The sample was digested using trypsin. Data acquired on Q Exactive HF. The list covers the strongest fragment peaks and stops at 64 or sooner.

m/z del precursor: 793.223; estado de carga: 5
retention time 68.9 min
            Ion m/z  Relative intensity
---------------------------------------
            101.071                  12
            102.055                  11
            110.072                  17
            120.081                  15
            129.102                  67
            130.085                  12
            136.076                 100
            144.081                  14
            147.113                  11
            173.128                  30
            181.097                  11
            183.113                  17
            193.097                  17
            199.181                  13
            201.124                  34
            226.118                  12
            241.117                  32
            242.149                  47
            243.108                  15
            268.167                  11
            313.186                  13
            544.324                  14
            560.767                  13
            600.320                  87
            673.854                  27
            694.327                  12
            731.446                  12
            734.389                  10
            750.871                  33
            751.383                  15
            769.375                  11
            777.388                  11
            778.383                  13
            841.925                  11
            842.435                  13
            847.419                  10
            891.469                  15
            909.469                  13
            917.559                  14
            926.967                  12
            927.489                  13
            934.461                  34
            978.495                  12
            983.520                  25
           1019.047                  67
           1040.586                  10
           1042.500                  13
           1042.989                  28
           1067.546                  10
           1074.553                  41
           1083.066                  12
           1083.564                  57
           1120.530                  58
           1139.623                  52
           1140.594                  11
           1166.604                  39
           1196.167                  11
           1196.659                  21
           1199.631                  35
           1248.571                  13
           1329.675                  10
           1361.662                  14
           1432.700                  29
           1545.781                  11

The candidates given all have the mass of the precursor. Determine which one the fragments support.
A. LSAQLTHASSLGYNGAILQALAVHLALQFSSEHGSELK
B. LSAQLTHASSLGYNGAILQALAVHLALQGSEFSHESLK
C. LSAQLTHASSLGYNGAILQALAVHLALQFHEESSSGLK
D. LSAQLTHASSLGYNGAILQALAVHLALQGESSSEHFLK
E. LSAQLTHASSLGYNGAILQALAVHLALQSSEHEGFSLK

Final answer: D, LSAQLTHASSLGYNGAILQALAVHLALQGESSSEHFLK.

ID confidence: firm
Matched peaks: 101.071 imm Q; 102.055 imm E; 110.072 imm H; 120.081 imm F; 129.102 y(1)-H2O+; 130.085 y(1)-NH3+; 136.076 imm Y; 147.113 y(1)+; 173.128 a(2)+; 183.113 b(2)-H2O+; 201.124 b(2)+; 242.149 internal QL; 243.108 internal NGA; 313.186 internal AQL; 544.324 y(4)+; 560.767 y(10)++; 734.389 b(7)-NH3+; 750.871 b(15)++; 777.388 b(16)-H2O++; 841.925 y(15)++; 847.419 y(7)+; 891.469 y(16)++; 909.469 b(9)+; 926.967 y(17)++; 934.461 y(8)+; 978.495 b(10)-H2O+; 983.520 y(18)++; 1019.047 y(19)++; 1074.553 y(20)-NH3++; 1083.066 y(20)++; 1120.530 y(10)+; 1139.623 y(21)++; 1166.604 b(12)+; 1196.167 y(22)++; 1196.659 y(22)++ M+1; 1248.571 y(11)+; 1329.675 b(13)+; 1361.662 y(12)+; 1432.700 y(13)+; 1545.781 y(14)+